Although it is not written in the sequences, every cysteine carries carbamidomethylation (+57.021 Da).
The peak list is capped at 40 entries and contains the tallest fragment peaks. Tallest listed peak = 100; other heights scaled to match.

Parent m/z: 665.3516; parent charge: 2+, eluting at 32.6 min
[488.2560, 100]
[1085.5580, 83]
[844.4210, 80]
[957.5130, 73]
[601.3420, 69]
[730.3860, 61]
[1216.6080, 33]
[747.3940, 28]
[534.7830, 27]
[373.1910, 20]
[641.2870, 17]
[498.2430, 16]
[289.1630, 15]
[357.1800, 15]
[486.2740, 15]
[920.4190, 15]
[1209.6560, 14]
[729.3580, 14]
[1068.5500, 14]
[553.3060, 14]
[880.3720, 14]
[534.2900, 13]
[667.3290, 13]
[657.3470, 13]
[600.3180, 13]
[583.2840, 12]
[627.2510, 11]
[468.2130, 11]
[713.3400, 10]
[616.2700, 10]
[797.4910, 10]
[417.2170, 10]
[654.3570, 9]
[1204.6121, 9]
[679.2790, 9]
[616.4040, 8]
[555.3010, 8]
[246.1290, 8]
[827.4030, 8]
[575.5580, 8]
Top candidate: LMQLNEIAQNR
Match probability: 99%
Also possible: none
Chemical formula: C55H96N18O18S | Monoisotopic mass: 1328.6871 Da | Share of listed intensity explained: 73% | Bonds covered: 9 of 10 | Protein match: L-glyceraldehyde 3-phosphate reductase (SAMN05444388_102538, A0A1M5JHH8) | Residues: 252-262 | Species: Flavobacterium johnsoniae
Labelled peaks:
[488.2560, 100] y4
[1085.5580, 83] y9
[844.4210, 80] y7
[957.5130, 73] y8
[601.3420, 69] y5
[730.3860, 61] y6
[1216.6080, 33] y10
[747.3940, 28] none
[534.7830, 27] y9-NH3^2
[373.1910, 20] b3
[641.2870, 17] none
[498.2430, 16] none
[289.1630, 15] y2
[357.1800, 15] y6-NH3^2
[486.2740, 15] b4
[920.4190, 15] none
[1209.6560, 14] none
[729.3580, 14] b6
[1068.5500, 14] y9-NH3
[553.3060, 14] none
[880.3720, 14] none
[534.2900, 13] y9-H2O^2
[667.3290, 13] none
[657.3470, 13] none
[600.3180, 13] b5
[583.2840, 12] b5-NH3
[627.2510, 11] none
[468.2130, 11] none
[713.3400, 10] none
[616.2700, 10] none
[797.4910, 10] none
[417.2170, 10] y3
[654.3570, 9] none
[1204.6121, 9] none
[679.2790, 9] none
[616.4040, 8] none
[555.3010, 8] none
[246.1290, 8] none
[827.4030, 8] y7-NH3
[575.5580, 8] none

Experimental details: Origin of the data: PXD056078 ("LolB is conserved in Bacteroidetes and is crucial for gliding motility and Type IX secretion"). Derived from Flavobacterium johnsoniae. Digestion protease: trypsin. Measured on timsTOF Pro.